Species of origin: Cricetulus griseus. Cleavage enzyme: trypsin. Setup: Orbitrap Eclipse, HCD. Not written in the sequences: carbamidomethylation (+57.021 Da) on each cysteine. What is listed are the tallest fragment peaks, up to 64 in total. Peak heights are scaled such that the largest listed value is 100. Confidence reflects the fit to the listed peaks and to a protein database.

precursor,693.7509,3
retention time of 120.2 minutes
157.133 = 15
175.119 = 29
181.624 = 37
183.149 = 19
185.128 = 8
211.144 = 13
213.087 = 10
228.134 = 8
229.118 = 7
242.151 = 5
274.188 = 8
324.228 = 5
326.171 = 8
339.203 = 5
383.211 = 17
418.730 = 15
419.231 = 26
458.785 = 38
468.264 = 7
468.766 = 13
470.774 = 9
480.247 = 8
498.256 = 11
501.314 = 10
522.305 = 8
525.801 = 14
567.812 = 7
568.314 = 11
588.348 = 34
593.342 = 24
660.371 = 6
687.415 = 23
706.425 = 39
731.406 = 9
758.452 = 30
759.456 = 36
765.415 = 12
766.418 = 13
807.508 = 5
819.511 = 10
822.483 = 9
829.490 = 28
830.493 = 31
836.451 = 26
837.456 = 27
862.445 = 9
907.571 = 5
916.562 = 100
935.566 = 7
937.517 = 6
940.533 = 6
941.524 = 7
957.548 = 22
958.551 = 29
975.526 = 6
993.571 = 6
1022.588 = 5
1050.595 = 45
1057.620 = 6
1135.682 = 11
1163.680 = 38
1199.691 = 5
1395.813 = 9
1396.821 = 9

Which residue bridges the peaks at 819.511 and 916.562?
Measured gap 97.051 versus residue mass 97.053: a match to proline (P).

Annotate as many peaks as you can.
mz,ion
175.119,y1+ +R
522.305,y4+ +SFL
593.342,y5+ +A
706.425,y6+ +L
819.511,y7+ +I
916.562,y8+ +P
458.785,y8++
229.118,b2+ +ID
807.508,b7+
993.571,b9+ +GE
1050.595,b10+ +G
525.801,b10++
1163.680,b11+ +L
687.415,b13++ +PI
339.203,b6-NH3++
1135.682,a11+
324.228,internal-LPI
419.231,internal-LASF

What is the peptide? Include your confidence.
  IDLRPVLGEGLPILASFLR - very high

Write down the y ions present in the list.
y1, y4, y5, y6, y7 and y8.

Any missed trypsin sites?
No missed cleavages.